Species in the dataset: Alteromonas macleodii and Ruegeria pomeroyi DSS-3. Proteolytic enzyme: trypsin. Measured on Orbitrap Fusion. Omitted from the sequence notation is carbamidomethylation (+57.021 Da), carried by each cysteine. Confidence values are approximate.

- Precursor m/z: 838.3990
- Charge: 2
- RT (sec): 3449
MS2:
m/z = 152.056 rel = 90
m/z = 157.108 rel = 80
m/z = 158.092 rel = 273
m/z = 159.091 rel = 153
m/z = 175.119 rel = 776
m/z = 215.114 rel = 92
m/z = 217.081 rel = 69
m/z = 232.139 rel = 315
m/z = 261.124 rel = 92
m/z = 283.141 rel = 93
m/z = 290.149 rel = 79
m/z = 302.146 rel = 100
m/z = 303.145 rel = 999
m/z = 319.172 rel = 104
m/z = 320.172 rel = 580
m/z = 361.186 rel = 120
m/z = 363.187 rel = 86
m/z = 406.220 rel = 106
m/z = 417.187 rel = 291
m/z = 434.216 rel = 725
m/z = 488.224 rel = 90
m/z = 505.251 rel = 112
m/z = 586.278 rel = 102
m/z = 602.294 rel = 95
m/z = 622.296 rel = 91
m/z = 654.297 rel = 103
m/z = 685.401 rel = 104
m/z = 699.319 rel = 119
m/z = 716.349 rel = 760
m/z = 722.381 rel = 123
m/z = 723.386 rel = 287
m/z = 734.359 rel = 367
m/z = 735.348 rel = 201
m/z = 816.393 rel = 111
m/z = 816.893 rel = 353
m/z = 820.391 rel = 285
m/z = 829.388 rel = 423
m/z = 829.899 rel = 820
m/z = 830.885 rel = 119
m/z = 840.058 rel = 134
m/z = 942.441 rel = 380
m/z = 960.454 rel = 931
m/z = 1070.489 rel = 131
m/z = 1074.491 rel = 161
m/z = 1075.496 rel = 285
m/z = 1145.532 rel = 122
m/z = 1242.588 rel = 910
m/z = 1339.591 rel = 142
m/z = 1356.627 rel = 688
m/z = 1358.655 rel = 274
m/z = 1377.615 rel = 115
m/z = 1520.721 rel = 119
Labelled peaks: 175.119 y1 +R, 232.139 y2 +G, 319.172 y3 +S, 505.251 y4 +W, 734.359 y6 +QT, 960.454 y8 +PE, 1074.491 y9 +N, 1145.532 y10 +A, 1242.588 y11 +P, 1356.627 y12 +N, 320.172 b2 +YR, 434.216 b3 +N, 716.349 b6 +PAN, 942.441 b8 +PE, 1070.489 b9 +Q, 586.278 b10++ +T, 157.108 y1-H2O, 158.092 y1-NH3, 215.114 y2-NH3, 302.146 y3-NH3, 488.224 y4-NH3, 303.145 b2-NH3, 417.187 b3-NH3, 699.319 b6-NH3, 406.220 a3, 829.388 p-H2O++, 829.899 p-NH3++, 283.141 int NPA, 159.091 imm(W)
Possible peptides:
* YRNPANPEQTWSGR: very high, 99%
Mods: none | Elemental formula: C72H106N24O23 | Calculated monoisotopic mass: 1674.7863 Da | Explained intensity: 76% | Bond coverage: 11 of 13 | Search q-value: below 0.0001 | Protein: DNA-binding protein, H-NS family (SPO0367, Q5LXF9) | Position in protein: 70-83 | Protein's organism: Ruegeria pomeroyi | Measured neutral mass: 1674.783 Da